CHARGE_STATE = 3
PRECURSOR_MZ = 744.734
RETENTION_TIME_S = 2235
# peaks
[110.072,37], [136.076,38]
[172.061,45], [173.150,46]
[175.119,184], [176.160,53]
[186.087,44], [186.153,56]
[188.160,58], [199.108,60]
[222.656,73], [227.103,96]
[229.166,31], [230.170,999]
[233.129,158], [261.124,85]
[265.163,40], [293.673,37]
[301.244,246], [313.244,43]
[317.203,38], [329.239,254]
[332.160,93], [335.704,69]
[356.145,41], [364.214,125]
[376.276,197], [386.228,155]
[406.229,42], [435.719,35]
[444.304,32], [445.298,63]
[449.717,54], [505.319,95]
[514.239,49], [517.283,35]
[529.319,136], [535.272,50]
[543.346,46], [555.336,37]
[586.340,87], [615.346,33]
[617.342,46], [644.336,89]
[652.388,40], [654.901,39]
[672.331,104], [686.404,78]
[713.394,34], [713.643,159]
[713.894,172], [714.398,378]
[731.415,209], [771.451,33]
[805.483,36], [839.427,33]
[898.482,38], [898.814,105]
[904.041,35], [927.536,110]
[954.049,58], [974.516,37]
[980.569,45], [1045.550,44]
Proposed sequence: [TMT6plex]-AK[Succinyl]GQPYAITSDTPELRR
Confidence in the match: 90%
PTMs: a TMT 6/10/11-plex tag on the N-terminus and succinylation on K2
Cleavages seen: 10 of 16
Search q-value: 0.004
Annotated peaks:
* 136.076 = imm Y
* 175.119 = y1+
* 222.656 = y3++
* 230.170 = intact tag
* 265.163 = b2++
* 293.673 = b3++
* 332.160 = internal PYA
* 335.704 = y5++
* 386.228 = y6++
* 406.229 = b5++
* 444.304 = y3+
* 529.319 = b2+
* 555.336 = y4-H2O+
* 586.340 = b3+
* 652.388 = y5-H2O+
* 686.404 = a4+
* 714.398 = b4+
* 771.451 = y6+
* 974.516 = b6+
* 1045.550 = b7+

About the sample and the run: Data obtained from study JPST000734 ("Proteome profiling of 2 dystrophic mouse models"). The sample analysed here came from Mus musculus. The sample: strain: C57BL/6 background; material: tibialis anterior muscle; health: mixed: healthy and Duchenne muscular dystrophy models; time: 16 weeks of age; multiplexed genotypes: wild type, mdx, mdx52 (3 mice each); fraction: IEF fraction 55. Protease: trypsin. The instrument was Q Exactive, and the fragmentation method was HCD.